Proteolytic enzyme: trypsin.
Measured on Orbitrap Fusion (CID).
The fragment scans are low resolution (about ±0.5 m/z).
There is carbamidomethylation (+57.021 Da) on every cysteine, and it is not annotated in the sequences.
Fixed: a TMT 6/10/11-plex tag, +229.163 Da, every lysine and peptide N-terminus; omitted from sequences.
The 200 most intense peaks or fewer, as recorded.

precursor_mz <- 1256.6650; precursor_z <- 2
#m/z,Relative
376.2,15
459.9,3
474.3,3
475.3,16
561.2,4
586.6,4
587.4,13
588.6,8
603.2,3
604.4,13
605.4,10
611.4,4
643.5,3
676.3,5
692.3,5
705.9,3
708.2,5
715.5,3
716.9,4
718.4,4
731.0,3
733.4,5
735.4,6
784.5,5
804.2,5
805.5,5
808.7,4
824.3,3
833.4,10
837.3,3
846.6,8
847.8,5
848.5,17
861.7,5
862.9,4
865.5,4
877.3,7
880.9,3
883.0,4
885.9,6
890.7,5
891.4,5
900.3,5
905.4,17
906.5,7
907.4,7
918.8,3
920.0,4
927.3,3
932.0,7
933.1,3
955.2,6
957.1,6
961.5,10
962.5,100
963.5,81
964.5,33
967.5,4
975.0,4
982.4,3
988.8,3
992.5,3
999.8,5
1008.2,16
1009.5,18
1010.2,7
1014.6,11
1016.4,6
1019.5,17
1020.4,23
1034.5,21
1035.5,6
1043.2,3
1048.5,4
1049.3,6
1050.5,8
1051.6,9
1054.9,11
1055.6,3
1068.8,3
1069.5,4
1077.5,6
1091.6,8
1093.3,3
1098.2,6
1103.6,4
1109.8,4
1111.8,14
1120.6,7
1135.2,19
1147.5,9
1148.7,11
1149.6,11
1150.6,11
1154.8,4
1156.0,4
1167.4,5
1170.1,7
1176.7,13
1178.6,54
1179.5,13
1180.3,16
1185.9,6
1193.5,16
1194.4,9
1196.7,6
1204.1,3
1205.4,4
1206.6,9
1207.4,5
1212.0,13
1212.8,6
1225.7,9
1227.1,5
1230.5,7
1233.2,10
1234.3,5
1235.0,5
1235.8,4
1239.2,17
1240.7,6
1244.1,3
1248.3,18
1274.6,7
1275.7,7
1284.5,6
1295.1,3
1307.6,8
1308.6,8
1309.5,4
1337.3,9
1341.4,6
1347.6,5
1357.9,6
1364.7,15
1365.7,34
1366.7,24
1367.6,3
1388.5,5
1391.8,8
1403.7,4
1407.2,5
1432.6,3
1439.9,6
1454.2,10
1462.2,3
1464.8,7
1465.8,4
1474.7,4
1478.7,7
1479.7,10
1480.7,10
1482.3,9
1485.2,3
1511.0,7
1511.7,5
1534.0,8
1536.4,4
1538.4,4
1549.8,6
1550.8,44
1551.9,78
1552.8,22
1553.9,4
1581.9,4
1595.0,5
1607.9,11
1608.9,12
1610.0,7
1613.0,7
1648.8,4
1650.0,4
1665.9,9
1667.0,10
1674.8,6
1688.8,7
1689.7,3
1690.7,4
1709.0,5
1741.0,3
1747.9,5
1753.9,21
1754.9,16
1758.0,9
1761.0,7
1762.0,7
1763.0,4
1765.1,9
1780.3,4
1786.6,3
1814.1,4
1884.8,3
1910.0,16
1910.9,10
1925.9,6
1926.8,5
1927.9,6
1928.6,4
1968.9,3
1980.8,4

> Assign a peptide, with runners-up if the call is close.
KMEDSVGCLETAEEVK, probability 99%

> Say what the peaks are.
376.2: y1, 475.3: y2, 604.4: y3, 733.4: y4, 905.4: y6, 1034.5: y7, 1147.5: y8, 1307.6: y9, 1364.7: y10, 1550.8: y12, 1665.9: y13, 833.4: y13²⁺, 1925.9: y15, 587.4: b1, 718.4: b2, 962.5: b4, 1148.7: b6, 1365.7: b8, 1478.7: b9, 1607.9: b10, 1019.5: b14²⁺, 1648.8: y13-NH3, 1690.7: b11-H2O, 906.5: y6 iso1, 1035.5: y7 iso1, 1308.6: y9 iso1, 1366.7: b8 iso1, 1608.9: b10 iso1, 1667.0: y13 iso1, 1926.8: y15 iso1

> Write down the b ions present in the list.
b1, b2, b4, b6, b8, b9, b10 and b14.

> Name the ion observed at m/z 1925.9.
For m/z 1925.9, the assignment is y15: the last 15 residues (MEDSVGCLETAEEVK), charge 1+.

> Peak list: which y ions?
y1, y2, y3, y4, y6, y7, y8, y9, y10, y12, y13 and y15.

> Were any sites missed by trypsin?
1 missed: after K1.